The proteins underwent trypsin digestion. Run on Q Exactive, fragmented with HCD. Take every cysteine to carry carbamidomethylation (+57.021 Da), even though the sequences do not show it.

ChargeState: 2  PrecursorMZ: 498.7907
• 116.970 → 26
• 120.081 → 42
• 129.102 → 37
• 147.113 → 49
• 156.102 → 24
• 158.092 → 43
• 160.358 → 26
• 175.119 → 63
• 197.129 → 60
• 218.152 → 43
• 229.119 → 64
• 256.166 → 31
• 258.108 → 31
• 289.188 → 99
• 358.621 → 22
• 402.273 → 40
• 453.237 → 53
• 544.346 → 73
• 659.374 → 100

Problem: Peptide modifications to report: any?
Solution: Yes. Modification(s): cyclisation to pyroglutamate on the N-terminus.

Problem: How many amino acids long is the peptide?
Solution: Residue count: 10.

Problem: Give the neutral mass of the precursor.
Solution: Multiplying (m/z − 1.00728) by 2 gives a neutral mass of 995.567 Da.

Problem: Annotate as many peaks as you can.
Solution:
129.10	y1-H2O
147.11	y1
197.13	a2
218.15	y2
229.12	internal LD
256.17	internal AAI
258.11	internal DAA
289.19	y3
402.27	y4
453.24	b4
544.35	y6
659.37	y7

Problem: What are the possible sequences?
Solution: [Gln->pyro-Glu]-QLLDAAIAAK
Reliability: 99%

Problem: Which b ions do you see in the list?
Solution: b4.

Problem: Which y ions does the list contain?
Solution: y1, y2, y3, y4, y6 and y7.

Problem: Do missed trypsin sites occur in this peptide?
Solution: Missed sites: 0.